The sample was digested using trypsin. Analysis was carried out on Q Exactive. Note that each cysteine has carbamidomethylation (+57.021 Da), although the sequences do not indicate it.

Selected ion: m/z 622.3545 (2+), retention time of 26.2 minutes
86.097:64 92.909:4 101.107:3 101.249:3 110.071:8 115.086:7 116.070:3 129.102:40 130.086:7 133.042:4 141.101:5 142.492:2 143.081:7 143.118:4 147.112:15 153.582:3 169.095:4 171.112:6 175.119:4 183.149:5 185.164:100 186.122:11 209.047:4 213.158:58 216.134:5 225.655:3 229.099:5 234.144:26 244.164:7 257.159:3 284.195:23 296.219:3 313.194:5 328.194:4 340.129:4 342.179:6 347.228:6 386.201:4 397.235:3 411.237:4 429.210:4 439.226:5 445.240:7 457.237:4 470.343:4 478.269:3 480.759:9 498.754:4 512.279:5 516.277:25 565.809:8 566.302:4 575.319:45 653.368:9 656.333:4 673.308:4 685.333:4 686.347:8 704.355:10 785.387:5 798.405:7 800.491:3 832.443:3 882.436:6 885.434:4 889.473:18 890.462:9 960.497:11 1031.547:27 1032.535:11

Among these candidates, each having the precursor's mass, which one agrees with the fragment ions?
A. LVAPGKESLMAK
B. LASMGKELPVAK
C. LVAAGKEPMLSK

Selected: C, LVAAGKEPMLSK. Matched fragment ions of the b and y series: 7 for A, 2 for B and 14 for C.

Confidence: 0.99
Fragment annotation: 86.10 = imm(L/I); 101.11 = imm(K); 115.09 = AA-CO internal; 129.10 = y1-H2O; 130.09 = y1-NH3; 143.08 = AA internal; 143.12 = VA-CO internal; 147.11 = y1; 171.11 = VA internal; 185.16 = a2; 186.12 = GK internal; 213.16 = b2; 216.13 = y2-H2O; 229.10 = PM internal; 234.14 = y2; 257.16 = AGK internal; 284.20 = b3; 328.19 = AAGK internal; 342.18 = PML internal; 347.23 = y3; 386.20 = AGKE internal; 429.21 = PMLS internal; 445.24 = y8 2+; 478.27 = y4; 480.76 = y9 2+; 516.28 = y10 2+; 565.81 = y11 2+; 575.32 = y5; 686.35 = y6-H2O; 704.36 = y6; 832.44 = y7; 889.47 = y8; 960.50 = y9; 1031.55 = y10